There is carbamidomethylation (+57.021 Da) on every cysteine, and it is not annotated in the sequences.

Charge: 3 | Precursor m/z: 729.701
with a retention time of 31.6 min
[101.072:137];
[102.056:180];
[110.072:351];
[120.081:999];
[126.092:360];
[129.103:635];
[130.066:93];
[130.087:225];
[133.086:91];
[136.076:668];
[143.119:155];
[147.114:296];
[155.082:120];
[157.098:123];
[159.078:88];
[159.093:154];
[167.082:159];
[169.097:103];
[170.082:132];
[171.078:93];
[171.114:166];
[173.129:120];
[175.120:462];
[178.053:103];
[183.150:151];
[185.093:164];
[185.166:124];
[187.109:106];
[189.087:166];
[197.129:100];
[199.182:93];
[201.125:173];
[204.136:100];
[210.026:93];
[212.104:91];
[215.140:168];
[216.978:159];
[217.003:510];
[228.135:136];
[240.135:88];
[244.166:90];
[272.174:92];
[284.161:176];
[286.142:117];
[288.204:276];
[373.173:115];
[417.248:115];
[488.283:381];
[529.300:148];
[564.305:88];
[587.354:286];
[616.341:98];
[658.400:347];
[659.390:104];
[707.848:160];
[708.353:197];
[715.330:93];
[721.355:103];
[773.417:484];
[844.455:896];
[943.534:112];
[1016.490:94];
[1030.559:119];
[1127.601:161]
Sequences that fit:
  STINLDK(mal)SDPSVADAVAELR, probability 99%
Modified residues: malonylation on K7
Calculated mass: 2186.0703 Da
Bond coverage: 13 of 19
Stretches of unproven order: S1-T2, I3-L5, D6-D9
Peak labels: 102.056 (E immonium); 171.078 (b2-H2O); 175.120 (y1); 189.087 (b2); 284.161 (b3-H2O); 286.142 (internal VAD); 288.204 (y2); 373.173 (internal SVAD); 417.248 (y3); 488.283 (y4); 529.300 (b5); 564.305 (y11^2+); 587.354 (y5); 658.400 (y6); 707.848 (b13^2+); 708.353 (b13^2+ 13C); 773.417 (y7); 844.455 (y8); 943.534 (y9); 1030.559 (y10); 1127.601 (y11)

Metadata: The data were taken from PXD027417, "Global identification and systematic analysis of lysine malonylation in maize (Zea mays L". Organism: Zea mays. Experimental condition: strain: Qingnong-11; material: young leaves; time: four-leaf stage; setting: greenhouse, 25 °C; extract: anti-malonyllysine antibody enrichment of tryptic peptides. Protein digestion was performed with trypsin. Tandem mass spectra were obtained on Q Exactive Plus by means of HCD fragmentation.